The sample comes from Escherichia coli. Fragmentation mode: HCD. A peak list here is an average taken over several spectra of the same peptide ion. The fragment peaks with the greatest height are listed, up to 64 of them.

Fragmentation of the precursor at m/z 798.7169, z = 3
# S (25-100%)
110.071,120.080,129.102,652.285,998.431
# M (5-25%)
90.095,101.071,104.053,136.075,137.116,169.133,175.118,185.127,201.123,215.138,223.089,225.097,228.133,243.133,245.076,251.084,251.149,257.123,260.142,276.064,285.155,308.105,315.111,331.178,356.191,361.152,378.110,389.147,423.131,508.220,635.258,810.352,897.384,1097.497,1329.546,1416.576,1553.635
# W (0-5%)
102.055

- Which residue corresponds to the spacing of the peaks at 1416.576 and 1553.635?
  Observed 137.059, residue mass 137.059, matched to histidine (H).

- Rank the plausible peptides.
  MKANAVLLHSCEVTSGTPGC(cam)YR
Confidence: high

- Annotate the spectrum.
  175.118 → y1
652.285 → y5
810.352 → y7
897.384 → y8
998.431 → y9
1097.497 → y10
1329.546 → y12
1416.576 → y13
1553.635 → y14
260.142 → b2
331.178 → b3
635.258 → y5-NH3
356.191 → b7-NH3^2+
201.123 → int VT
225.097 → int HS
251.149 → int LH
257.123 → int ANA
285.155 → int NAV
315.111 → int PGC(cam)
102.055 → immonium E
104.053 → immonium M
110.071 → immonium H
136.075 → immonium Y

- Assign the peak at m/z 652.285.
  Assignment for m/z 652.285: y5, i.e. the last 5 residues (PGCYR), charge 1+.

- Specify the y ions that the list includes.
  y1, y5, y7, y8, y9, y10, y12, y13 and y14.